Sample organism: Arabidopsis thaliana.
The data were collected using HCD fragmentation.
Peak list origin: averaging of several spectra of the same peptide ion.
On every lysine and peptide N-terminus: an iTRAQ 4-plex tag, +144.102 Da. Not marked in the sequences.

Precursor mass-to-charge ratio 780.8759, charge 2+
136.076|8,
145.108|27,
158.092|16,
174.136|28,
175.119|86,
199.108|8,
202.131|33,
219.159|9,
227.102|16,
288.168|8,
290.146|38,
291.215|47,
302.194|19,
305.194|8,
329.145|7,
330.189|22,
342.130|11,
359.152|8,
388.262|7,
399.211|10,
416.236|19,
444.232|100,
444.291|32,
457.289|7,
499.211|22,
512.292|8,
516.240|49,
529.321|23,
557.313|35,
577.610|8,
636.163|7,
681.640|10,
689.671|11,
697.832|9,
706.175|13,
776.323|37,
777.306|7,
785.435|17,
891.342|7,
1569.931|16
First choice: GQNLLDMEPEDR
How sure: 0.99
Modified residues: only the fixed ones
Molecular formula: C61[13C]3H105N18[15N]O24S
Calculated monoisotopic mass: 1559.7372 Da
Matched intensity: 70%
Annotated peaks:
mz,ion
145.108,whole tag
158.092,y1-NH3
174.136,a1
175.119,y1
199.108,internal EP-CO
202.131,b1
227.102,internal EP
290.146,y2
302.194,a2
330.189,b2
342.130,internal PED
416.236,a3
444.232,b3
499.211,y4-NH3
516.240,y4
529.321,a4
557.313,b4
776.323,y6
891.342,y7